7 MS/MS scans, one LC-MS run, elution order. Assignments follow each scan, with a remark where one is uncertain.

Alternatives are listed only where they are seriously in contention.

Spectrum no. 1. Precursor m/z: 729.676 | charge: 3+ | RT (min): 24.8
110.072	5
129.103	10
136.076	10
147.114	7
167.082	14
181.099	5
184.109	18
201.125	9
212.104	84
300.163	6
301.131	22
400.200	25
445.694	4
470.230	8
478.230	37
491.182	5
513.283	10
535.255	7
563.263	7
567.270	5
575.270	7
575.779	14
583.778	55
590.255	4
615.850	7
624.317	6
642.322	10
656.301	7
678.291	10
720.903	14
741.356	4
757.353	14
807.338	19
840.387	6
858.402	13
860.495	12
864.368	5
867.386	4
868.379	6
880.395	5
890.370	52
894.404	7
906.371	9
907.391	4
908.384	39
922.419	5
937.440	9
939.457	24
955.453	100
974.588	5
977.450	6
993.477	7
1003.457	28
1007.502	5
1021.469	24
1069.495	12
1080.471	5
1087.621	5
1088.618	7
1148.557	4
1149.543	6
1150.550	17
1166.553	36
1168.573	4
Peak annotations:
y1 +K	147.114
y4 +NVH(+15.99)	513.283
y5 +E	642.322
y6 +D	757.353
y7 +T	858.402
y8 +P	955.453
y8 2+	478.230
y9 +N	1069.495
y9 2+	535.255
y10 +P	1166.553
y10 2+	583.778
y15 2+	894.404
b2 +YH	301.131
b3 +V	400.200
b4 +Y	563.263
b5 +D	678.291
b6 +E	807.338
b7 +T	908.384
b8 +I	1021.469
y1-H2O	129.103
y5-H2O	624.317
y7-H2O	840.387
y8-H2O	937.440
y10-NH3 2+	575.270
b7-H2O	890.370
b7-H2O 2+	445.694
b8-H2O	1003.457
b11-H2O 2+	656.301
a7	880.395
a8	993.477
int(PN-CO)	184.109
int(PN)	212.104
Imm-H	110.072
Imm-Y	136.076
Leading candidate: YHVYDETIPNPTDENVH(+15.99)K (prob. 75%) / none of these (prob. 25%)
Observed mass: 2186.006 Da

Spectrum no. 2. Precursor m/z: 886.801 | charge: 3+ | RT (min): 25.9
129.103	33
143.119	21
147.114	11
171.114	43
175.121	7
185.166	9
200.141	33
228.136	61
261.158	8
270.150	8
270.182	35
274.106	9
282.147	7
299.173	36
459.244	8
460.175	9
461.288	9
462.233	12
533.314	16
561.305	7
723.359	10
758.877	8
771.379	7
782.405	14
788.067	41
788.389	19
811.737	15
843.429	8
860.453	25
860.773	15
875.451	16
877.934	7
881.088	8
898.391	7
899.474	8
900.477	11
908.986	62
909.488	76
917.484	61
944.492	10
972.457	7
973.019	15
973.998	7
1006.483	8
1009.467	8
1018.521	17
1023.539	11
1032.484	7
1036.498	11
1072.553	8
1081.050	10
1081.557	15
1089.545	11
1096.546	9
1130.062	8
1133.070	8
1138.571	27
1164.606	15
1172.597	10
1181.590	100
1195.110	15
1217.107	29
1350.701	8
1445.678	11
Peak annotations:
y1 +R	175.121
y4 +ASK	461.288
y10	1164.606
y14 2+	782.405
y16 2+ +GV	860.453
y17 2+ +P	908.986
y18 2+ +A	944.492
y19 2+ +G	973.019
y20 2+ +T	1023.539
y21 2+ +D	1081.050
y22 2+ +D	1138.571
y23 2+ +I	1195.110
b2 +AV	171.114
b3 +V	270.182
b8	771.379
y13-NH3 2+	723.359
y17-NH3 2+	900.477
y21-NH3 2+	1072.553
y22-NH3 2+	1130.062
a2	143.119
int(DTG)	274.106
int(IAN)	299.173
y17 2+ isotope	909.488
y21 2+ isotope	1081.557
Leading candidate: AVVIDDTGAPGVTIANP(+15.99)EAFKDASKR (prob. 70%) / none of these (prob. 30%)
Observed mass: 2657.381 Da

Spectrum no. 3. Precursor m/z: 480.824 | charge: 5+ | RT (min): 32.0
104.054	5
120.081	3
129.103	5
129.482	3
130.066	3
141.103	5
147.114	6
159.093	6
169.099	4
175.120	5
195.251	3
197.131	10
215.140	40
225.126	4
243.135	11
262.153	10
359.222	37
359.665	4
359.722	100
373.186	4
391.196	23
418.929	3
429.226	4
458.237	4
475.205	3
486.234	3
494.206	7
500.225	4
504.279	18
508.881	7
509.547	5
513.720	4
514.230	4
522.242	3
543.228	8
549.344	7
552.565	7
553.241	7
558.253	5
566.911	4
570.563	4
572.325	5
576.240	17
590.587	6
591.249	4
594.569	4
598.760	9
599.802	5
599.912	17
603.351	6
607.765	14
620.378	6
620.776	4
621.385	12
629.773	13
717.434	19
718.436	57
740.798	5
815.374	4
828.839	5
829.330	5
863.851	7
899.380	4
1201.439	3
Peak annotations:
y1 +R	175.120
y2 +S	262.153
y3 +E	391.196
y4 +I	504.279
y5 +V	603.351
y12 2+	629.773
b4	429.226
b5 +E	558.253
b7 +WA	815.374
b9 2+ +NN	522.242
b16 2+	863.851
b17 2+ +A	899.380
y3-H2O	373.186
y12-H2O 2+	620.776
b9-NH3 2+	513.720
Imm-M	104.054
Imm-W	159.093
Leading candidate: TGRNEWANNVGGETMAAVIESR plus a potassium ion in place of a proton (+37.956 Da), site not determined (prob. 90%)
Protein match: Aldehyde ferredoxin oxidoreductase (C3Y92_00790, A0A4V0YQC8); Observed mass: 2399.084 Da

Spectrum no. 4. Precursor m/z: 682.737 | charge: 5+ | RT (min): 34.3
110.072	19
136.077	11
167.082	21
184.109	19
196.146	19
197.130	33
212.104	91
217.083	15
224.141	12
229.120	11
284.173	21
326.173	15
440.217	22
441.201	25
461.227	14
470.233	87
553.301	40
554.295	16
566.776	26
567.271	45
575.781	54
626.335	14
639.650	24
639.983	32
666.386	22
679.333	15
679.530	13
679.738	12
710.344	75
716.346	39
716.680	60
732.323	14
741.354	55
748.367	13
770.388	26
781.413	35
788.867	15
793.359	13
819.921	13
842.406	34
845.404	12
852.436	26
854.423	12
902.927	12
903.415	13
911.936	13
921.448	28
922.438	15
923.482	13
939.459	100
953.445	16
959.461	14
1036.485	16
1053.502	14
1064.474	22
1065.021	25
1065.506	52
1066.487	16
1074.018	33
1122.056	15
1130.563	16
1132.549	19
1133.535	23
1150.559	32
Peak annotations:
y2 +HK	284.173
y5 +ENV	626.335
y6 +D	741.354
y7 +T	842.406
y8 +P	939.459
y8 2+	470.233
y9 +N	1053.502
y10 +P	1150.559
y10 2+	575.781
b7	781.413
b9 +AA	923.482
b14 2+	770.388
b15 2+ +V	819.921
b17 3+ +YD	639.650
b19 2+ +ET	1074.018
b19 3+	716.346
b20 2+ +I	1130.563
y8-H2O	921.448
y8-NH3	922.438
y8-H2O 2+	461.227
y9-NH3	1036.485
y10-H2O	1132.549
y10-NH3	1133.535
y10-H2O 2+	566.776
y10-NH3 2+	567.271
b2-H2O	224.141
b3-NH3	326.173
b4-H2O	440.217
b4-NH3	441.201
b5-H2O	553.301
b6-H2O	666.386
b19-H2O 2+	1065.021
b19-NH3 2+	1065.506
b20-NH3 2+	1122.056
precursor-NH3 5+	679.333
int(PN-CO)	184.109
int(PN)	212.104
int(TD)	217.083
int(DL)	229.120
Imm-H	110.072
Imm-Y	136.077
b17 3+ isotope	639.983
precursor-NH3 5+ isotope	679.530
b19 3+ isotope	716.680
Leading candidate: QITDLLD(-18.01)AAGMKYHVYDETIPNPTDENVHK (prob. 60%) / QITDLLDAAGMKYHVYDET(-18.01)IPNPTDENVHK (prob. 5%) / none of these (prob. 35%)
Too few site-determining ions to place the modification firmly.
Observed mass: 3408.649 Da

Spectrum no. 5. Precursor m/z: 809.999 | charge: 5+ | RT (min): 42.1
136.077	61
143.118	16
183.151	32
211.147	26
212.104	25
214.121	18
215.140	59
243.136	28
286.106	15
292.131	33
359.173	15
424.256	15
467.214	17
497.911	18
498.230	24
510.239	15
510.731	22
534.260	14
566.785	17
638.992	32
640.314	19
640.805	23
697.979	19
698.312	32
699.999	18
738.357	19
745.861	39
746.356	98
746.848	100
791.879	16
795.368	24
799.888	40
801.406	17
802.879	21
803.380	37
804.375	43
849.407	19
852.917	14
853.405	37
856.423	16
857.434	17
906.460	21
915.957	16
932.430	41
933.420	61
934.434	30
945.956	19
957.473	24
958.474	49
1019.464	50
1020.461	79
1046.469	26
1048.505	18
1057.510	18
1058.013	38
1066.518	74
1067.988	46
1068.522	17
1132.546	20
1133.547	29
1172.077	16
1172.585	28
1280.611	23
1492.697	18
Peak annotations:
y5	698.312
y7 +PH	932.430
y8 +S	1019.464
y8 2+	510.239
y9 +I	1132.546
y9 2+	566.785
y10 2+ +F	640.314
y12 2+ +PN(+0.98)	746.356
y12 3+	497.911
y13 2+ +N	803.380
y14 2+ +V	852.917
y16 3+ +PI	638.992
b2 +EI	243.136
b4 +YQ	534.260
b16 2+	958.474
b18 2+ +TD	1066.518
b14-H2O 2+	849.407
b15-NH3 2+	906.460
b18-H2O 2+	1057.510
b18-NH3 2+	1058.013
a2	215.140
int(PIVN)	424.256
Imm-Y	136.077
Leading candidate: EIYQPWHTFKDNVGISTDPIVNPN(+0.98)FISPHNFMMR (prob. 45%) / EIYQPWHTFKDNVGISTDPIVN(+0.98)PNFISPHNFMMR (prob. 30%) / EIYQPWHTFKDNVGISTDPIVNPNFISPHNFMMR isolated at M+1 (prob. 5%) / none of these (prob. 20%)
Observed mass: 4044.959 Da

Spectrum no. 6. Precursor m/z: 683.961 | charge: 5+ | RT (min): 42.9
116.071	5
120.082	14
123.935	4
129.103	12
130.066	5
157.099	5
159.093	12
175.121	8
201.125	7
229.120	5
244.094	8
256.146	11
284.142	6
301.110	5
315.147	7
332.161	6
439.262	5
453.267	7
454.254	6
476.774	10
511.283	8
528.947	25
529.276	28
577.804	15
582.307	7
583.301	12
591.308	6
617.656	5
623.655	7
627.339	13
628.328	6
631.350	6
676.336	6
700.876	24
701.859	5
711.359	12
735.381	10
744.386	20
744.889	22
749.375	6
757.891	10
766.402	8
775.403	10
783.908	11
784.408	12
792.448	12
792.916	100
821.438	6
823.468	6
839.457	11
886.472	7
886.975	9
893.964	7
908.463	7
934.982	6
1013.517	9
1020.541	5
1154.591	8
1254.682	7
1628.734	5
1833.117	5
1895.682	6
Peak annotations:
y1 +R	175.121
y4 +AAH	454.254
y5 +E	583.301
y6 +Q	711.359
y7 +K	839.457
y8 2+ +I	476.774
y10 +SD	1154.591
y10 2+	577.804
y11 2+ +V	627.339
y12 2+ +F	700.876
y13 2+ +S	744.386
y14 2+ +P	792.916
y14 3+	528.947
y18 2+	1013.517
b5	582.307
b7 +PL	792.448
b8 2+ +L	453.267
b9 +D	1020.541
b11 2+ +QL	631.350
y7-H2O	821.438
y13-H2O 2+	735.381
y14-H2O 2+	783.908
y14-NH3 2+	784.408
b14-NH3 2+	766.402
int(LD-CO)	201.125
int(LD)	229.120
int(DQ)	244.094
int(PW-CO)	256.146
int(PW)	284.142
int(PSF)	332.161
int(PLLD)	439.262
Imm-F	120.082
Imm-W	159.093
y13 2+ isotope	744.889
Leading candidate: AKH(+15.99)QTPLLDQLETGPWPSFVSDIKQEAAHR (prob. 65%) / none of these (prob. 35%)
Observed mass: 3414.769 Da

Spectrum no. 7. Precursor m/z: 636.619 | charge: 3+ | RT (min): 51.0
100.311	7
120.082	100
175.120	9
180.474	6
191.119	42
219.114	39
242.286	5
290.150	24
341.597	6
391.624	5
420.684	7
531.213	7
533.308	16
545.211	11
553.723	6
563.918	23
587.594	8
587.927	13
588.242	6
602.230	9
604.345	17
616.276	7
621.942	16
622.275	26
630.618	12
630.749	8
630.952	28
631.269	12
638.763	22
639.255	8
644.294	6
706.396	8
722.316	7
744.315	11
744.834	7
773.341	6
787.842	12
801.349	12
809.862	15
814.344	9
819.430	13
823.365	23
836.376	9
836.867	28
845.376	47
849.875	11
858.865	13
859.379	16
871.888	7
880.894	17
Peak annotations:
y1 +R	175.120
y5	533.308
y6 +A	604.345
y8 +NT	819.430
y12 2+	644.294
y14 2+ +AE	744.315
y15 2+ +M	809.862
y16 2+ +A	845.376
y16 3+	563.918
y17 2+ +A	880.894
y17 3+	587.594
b2 +FA	219.114
b3 +A	290.150
y15-NH3 2+	801.349
y16-H2O 2+	836.376
y16-NH3 2+	836.867
y17-H2O 2+	871.888
a2	191.119
precursor-H2O 3+	630.618
precursor-NH3 3+	630.952
Imm-F	120.082
y17 3+ isotope	587.927
Leading candidate: FAAMAEIMGENTAGLSTR plus a calcium ion in place of two protons (+37.947 Da), site not determined (prob. 90%)
Protein match: L-threonine dehydrogenase (C3Y92_00550, A0A4P6HFU0); Observed mass: 1906.835 Da

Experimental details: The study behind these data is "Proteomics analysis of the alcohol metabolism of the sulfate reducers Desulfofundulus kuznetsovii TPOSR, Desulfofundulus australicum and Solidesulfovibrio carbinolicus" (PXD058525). Sample details: material: cells; genotype: wild type; treatment: electron donor: methanol; dose: 20 mM; medium: sulfate basal medium with cobalt and vitamin B12; time: mid-exponential phase. Digestion was done with trypsin. For these measurements the instrument was Orbitrap Exploris 480 and fragmentation was done by HCD.